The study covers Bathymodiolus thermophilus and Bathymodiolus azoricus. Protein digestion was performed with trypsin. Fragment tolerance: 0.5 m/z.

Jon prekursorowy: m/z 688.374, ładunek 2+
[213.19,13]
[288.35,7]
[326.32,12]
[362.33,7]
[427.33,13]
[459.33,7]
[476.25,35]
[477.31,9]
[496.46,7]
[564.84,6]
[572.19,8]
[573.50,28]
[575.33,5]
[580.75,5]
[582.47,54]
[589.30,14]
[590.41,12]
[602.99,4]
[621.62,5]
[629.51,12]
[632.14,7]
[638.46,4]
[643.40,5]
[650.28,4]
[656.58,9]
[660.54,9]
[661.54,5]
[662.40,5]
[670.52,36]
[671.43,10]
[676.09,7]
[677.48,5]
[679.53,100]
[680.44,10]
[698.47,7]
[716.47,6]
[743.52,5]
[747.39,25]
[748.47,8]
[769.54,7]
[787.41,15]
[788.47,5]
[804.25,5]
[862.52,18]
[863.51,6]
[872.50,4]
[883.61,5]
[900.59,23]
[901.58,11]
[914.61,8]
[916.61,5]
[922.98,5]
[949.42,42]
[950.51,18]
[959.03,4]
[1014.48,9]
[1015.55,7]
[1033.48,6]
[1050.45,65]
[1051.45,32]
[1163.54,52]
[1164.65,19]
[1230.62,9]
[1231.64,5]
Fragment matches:
m/z 362.33: y3+ +TNK
m/z 476.25: y4+ +N
m/z 589.30: y5+ +L
m/z 660.54: y6+ +A
m/z 747.39: y7+ +S
m/z 862.52: y8+ +D
m/z 949.42: y9+ +S
m/z 1050.45: y10+ +T
m/z 1163.54: y11+ +I
m/z 582.47: y11++
m/z 632.14: y12++ +V
m/z 213.19: b2+ +LV
m/z 326.32: b3+ +I
m/z 427.33: b4+ +T
m/z 629.51: b6+ +SD
m/z 716.47: b7+ +S
m/z 787.41: b8+ +A
m/z 900.59: b9+ +L
m/z 1014.48: b10+ +N
m/z 459.33: y4-NH3+
m/z 643.40: y6-NH3+
m/z 1033.48: y10-NH3+
m/z 573.50: y11-H2O++
m/z 496.46: b5-H2O+
m/z 698.47: b7-H2O+
m/z 769.54: b8-H2O+
m/z 872.50: a9+
m/z 679.53: parent-H2O++
m/z 477.31: y4+ M+1
m/z 661.54: y6+ M+1
m/z 748.47: y7+ M+1
m/z 788.47: b8+ M+1
m/z 863.51: y8+ M+1
m/z 901.58: b9+ M+1
m/z 950.51: y9+ M+1
m/z 1051.45: y10+ M+1
m/z 1164.65: y11+ M+1
Putative peptide: LVITSDSALNTNK
Probability correct: 0.99
Modified residues: none
Chemical formula: C58H102N16O22
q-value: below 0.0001
Observed mass: 1374.733 Da